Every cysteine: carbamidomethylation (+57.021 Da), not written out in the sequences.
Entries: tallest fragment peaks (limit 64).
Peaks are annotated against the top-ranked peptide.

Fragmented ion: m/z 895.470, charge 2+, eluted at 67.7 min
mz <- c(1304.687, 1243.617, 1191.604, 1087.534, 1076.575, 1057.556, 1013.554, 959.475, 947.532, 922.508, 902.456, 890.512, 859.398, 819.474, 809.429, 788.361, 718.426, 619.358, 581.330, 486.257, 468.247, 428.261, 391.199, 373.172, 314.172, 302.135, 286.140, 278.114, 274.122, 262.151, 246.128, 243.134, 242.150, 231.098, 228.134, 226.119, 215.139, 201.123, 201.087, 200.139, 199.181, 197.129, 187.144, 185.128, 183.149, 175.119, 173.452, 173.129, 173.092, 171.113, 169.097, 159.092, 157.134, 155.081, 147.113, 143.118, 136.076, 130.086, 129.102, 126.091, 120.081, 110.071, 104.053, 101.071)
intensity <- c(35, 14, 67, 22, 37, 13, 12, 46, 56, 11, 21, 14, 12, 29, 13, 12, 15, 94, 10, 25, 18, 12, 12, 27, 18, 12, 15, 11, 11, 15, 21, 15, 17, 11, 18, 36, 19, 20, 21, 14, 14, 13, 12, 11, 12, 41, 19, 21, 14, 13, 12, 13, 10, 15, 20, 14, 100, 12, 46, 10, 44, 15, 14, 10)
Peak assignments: 120.08 (imm. F); 155.08 (b_2-H2O); 173.09 (b_2); 173.13 (TV-CO internal); 175.12 (y_1); 197.13 (VP internal); 201.09 (AE internal); 201.12 (TV internal); 215.14 (EL-CO internal); 226.12 (b_3-H2O); 243.13 (EL internal); 262.15 (y_2); 302.14 (TAE internal); 314.17 (AEL internal); 373.17 (b_4); 468.25 (b_5-H2O); 486.26 (b_5); 581.33 (b_6-H2O); 619.36 (y_5); 718.43 (y_6); 809.43 (y_15²⁺); 819.47 (y_7); 890.51 (y_8); 947.53 (y_9); 1076.58 (y_10); 1191.60 (y_11); 1304.69 (y_12)
Proposed peptides:
#1 ATAELLDEGATVPFISR (confidence 99%)
PTMs: none | Formula: C79H128N20O27 | Intensity explained: 53% | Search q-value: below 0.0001 | Order taken from the database: A1-T2, A3-E4, P13-I15

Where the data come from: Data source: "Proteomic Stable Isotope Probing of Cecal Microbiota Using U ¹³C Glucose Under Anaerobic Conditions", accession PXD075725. The sample: organism: mouse cecal microbiota; treatment: 100% U-13C glucose labelling; medium: deoxygenated M9 medium with 0.3 g/L sodium thioglycolate; setting: anaerobic incubation. Digestion enzyme: trypsin. Fragmentation was carried out by HCD, with Orbitrap Fusion Lumos as the instrument.